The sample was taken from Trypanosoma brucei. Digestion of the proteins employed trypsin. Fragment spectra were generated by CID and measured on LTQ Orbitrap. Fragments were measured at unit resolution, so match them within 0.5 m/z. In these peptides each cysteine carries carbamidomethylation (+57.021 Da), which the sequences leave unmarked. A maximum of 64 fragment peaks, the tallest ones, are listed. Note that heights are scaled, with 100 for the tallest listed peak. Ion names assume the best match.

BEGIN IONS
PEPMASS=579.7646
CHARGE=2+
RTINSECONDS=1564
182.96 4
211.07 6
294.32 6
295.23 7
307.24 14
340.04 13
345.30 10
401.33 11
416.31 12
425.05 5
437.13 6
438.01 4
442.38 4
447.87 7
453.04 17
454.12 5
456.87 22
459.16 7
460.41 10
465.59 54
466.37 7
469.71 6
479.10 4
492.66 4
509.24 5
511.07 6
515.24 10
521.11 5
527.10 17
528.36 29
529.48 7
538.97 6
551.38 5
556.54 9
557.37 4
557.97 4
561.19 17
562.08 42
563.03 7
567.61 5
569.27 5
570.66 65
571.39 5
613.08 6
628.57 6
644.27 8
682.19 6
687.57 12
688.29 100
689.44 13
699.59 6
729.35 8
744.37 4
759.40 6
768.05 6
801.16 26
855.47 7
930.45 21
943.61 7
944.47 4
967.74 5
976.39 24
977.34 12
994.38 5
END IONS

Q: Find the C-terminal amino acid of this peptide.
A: That is lysine (K).

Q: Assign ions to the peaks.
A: 294.32 -> y2 +FK | 528.36 -> y4 +M(+15.99)S | 688.29 -> y5 +C | 801.16 -> y6 +L | 401.33 -> y6++ | 930.45 -> y7 +E | 465.59 -> y7++ | 515.24 -> y8++ +V | 456.87 -> y7-H2O++ | 211.07 -> b2-H2O | 340.04 -> b3-H2O | 994.38 -> b8-H2O | 570.66 -> precursor-H2O++ | 529.48 -> y4 iso1 | 689.44 -> y5 iso1

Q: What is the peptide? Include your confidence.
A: EVELCM(+15.99)SFK
Reliability: 0.99

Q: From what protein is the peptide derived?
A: fructose-bisphosphatase (Tb09.211.0540, Q38EA4), residues 326 to 334.

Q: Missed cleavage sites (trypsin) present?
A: No missed sites.

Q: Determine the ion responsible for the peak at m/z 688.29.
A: Identity of m/z 688.29: y5 - the last 5 residues (CMSFK), charge 1+.

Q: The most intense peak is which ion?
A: The peak at m/z 688.29 is the ion y5, which here means the last 5 residues (CMSFK), charge 1+.